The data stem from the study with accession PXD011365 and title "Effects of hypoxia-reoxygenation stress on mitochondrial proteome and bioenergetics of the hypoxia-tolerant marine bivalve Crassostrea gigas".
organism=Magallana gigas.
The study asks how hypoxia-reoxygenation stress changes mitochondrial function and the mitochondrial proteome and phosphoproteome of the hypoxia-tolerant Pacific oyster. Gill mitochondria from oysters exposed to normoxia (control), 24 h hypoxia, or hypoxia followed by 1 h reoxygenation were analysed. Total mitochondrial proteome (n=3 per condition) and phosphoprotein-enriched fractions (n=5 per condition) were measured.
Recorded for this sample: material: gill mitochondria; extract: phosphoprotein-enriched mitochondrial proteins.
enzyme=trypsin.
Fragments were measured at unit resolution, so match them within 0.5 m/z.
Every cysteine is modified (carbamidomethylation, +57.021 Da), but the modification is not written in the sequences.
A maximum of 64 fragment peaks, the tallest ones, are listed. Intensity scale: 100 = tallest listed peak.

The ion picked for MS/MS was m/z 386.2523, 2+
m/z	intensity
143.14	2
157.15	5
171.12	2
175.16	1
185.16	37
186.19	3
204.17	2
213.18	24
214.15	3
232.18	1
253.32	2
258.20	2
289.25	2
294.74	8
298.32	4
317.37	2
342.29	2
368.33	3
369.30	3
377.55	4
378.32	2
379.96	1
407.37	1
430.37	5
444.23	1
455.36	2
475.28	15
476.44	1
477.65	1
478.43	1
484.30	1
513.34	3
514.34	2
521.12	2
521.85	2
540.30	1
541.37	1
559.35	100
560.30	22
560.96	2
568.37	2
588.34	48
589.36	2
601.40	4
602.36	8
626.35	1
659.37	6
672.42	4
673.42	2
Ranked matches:
#1 VIELLGK (98%)
Molecular formula: C36H66N8O10 | Monoisotopic mass: 770.4902 Da | Precursor mass error: -0.2 ppm
Fragment ions:
185.16: a2+
213.18: b2+
342.29: b3+
430.37: y4+
559.35: y5+
560.30: y5+ isotope
672.42: y6+
673.42: y6+ isotope